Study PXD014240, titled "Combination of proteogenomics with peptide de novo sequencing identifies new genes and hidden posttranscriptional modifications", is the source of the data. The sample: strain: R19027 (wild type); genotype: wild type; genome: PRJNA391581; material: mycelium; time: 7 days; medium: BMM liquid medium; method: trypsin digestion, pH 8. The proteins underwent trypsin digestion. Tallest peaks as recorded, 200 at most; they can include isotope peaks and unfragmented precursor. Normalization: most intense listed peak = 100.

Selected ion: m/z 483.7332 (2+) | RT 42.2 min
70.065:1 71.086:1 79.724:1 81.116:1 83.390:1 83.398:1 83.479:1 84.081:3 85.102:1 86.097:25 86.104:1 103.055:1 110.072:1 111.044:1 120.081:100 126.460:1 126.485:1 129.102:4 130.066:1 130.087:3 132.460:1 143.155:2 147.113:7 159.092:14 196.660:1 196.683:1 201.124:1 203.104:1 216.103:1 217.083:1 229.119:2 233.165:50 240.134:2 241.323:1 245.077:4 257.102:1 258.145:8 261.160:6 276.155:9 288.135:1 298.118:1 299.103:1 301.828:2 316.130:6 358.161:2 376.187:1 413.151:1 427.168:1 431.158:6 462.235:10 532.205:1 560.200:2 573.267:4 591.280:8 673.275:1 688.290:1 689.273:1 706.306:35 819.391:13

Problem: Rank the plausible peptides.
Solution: FLDDTNNK
Confidence in the match: 0.90

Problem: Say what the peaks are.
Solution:
147.113  y1
591.280  y5
819.391  y7
261.160  b2
376.187  b3
706.306  b6
129.102  y1-H2O
130.087  y1-NH3
573.267  y5-H2O
688.290  b6-H2O
689.273  b6-NH3
233.165  a2
201.124  LD-CO internal
217.083  DT internal
229.119  LD internal
84.081  imm. K-NH3
86.097  imm. L/I
120.081  imm. F

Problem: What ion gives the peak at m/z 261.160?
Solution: The ion b2 accounts for m/z 261.160: the first 2 residues (FL), charge 1+.